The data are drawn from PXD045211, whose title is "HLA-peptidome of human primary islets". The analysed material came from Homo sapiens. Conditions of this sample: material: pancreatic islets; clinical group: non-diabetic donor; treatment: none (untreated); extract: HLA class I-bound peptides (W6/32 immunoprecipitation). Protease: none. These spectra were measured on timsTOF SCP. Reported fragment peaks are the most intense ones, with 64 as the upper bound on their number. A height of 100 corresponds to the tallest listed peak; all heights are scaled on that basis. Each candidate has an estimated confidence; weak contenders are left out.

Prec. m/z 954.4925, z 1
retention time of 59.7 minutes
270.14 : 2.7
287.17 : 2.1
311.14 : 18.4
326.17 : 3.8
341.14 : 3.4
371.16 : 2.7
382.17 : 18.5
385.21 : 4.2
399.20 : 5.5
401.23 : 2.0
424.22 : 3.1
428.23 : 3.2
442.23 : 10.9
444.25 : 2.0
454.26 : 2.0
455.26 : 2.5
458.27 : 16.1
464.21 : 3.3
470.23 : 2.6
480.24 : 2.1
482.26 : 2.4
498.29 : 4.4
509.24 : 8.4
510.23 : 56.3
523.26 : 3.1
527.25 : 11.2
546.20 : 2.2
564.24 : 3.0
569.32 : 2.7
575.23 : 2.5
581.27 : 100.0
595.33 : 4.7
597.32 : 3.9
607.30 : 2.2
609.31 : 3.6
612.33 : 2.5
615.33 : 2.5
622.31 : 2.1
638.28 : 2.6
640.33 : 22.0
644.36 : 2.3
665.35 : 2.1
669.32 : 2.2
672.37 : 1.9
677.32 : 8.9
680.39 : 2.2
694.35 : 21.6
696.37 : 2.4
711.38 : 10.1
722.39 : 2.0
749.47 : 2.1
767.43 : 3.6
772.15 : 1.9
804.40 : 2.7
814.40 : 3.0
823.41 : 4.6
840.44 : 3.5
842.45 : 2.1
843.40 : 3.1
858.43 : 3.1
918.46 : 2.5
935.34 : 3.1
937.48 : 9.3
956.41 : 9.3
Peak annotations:
644.36  y_6+
311.14  b_3+
382.17  b_4+
510.23  b_5+
581.27  b_6+
694.35  b_7+
564.24  b_6-NH3+
677.32  b_7-NH3+
399.20  int QAAQ
442.23  int QALE
Candidate: (-17.03)-QQAAQALEL, 0.99
Modifications: cyclisation to pyroglutamate on the N-terminus
Elemental formula: C41H67N11O15
Monoisotopic mass: 953.4818 Da
Matched intensity: 53%
Observed mass: 953.485 Da
Stretches of unproven order: Q1-A3, E8-L9